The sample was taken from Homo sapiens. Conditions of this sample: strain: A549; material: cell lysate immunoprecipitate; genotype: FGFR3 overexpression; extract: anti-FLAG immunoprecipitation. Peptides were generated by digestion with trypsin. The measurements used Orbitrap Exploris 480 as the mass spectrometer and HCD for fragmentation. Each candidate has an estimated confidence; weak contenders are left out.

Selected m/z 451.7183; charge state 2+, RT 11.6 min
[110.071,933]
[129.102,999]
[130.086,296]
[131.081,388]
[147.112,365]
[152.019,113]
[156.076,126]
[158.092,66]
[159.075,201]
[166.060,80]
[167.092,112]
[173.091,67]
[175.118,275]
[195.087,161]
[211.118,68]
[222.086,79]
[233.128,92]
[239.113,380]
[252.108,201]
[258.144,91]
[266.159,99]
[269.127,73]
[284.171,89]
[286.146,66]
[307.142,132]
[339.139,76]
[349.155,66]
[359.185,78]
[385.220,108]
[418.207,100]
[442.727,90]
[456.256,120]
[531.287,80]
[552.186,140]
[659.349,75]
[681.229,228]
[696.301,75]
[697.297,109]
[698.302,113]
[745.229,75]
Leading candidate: QDGAIENR (0.90)
Formula: C35H59N13O15
Calculated monoisotopic mass: 901.4254 Da
Intensity explained: 8%
Cleavages seen: 4 of 7
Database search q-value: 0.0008
Protein's organism: Homo sapiens
Precursor neutral mass: 901.422 Da
Order not fixed by the main ion series: Q1-D2, G3-A4, E6-N7
Assignments: 158.092 y1-NH3, 175.118 y1, 418.207 y3, 531.287 y4, 659.349 y6